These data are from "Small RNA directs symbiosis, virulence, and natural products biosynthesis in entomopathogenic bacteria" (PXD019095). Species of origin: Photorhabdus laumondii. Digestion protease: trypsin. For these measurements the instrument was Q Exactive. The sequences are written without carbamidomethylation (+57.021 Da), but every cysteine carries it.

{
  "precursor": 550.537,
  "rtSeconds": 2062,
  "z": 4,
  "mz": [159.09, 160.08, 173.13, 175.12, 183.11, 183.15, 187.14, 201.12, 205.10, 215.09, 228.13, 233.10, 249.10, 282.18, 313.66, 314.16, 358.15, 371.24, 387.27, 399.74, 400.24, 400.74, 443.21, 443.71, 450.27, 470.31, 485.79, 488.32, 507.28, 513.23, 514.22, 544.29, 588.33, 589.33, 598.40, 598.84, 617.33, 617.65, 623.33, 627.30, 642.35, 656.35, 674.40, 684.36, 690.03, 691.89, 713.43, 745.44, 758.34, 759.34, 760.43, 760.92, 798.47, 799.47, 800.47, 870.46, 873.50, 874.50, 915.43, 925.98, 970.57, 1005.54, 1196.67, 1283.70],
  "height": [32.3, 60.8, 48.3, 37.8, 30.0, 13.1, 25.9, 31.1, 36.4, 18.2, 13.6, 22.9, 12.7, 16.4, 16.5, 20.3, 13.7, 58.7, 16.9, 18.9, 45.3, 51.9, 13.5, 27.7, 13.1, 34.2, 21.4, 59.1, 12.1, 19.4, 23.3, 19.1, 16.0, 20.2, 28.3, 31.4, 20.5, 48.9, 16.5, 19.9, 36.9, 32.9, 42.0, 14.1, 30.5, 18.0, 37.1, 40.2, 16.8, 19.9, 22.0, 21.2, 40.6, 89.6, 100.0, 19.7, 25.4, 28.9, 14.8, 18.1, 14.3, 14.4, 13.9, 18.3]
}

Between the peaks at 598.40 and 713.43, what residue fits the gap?
The gap equals 115.03 and corresponds to aspartate (D), which has a residue mass of 115.03.

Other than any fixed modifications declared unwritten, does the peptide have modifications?
No modification to report.

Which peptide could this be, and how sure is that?
MTVQGYHVSPESGLDKVPVR (prob. 0.99)

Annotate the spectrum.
{"y1": 175.12, "a2": 205.10, "b2-H2O": 215.09, "b2": 233.10, "GYH internal": 358.15, "y3": 371.24, "y4": 470.31, "y9++": 485.79, "y14+++": 507.28, "y5": 598.40, "y11++": 598.84, "y17+++": 623.33, "y12++": 642.35, "y18+++": 656.35, "y19+++": 690.03, "y13++": 691.89, "y6": 713.43, "y16++": 870.46, "y17-NH3++": 925.98, "y9": 970.57, "y11": 1196.67, "y12": 1283.70}

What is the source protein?
Photorhabdus luminescens subsp. laumondii TTO1 complete genome segment 7/17 (plu1894, Q7N5Q1), residues 312 to 331.

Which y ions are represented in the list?
y1, y3, y4, y5, y6, y9, y11, y12, y13, y14, y16, y17, y18 and y19.

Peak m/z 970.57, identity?
The annotation at m/z 970.57 is y9, which stands for the last 9 residues (SGLDKVPVR), charge 1+.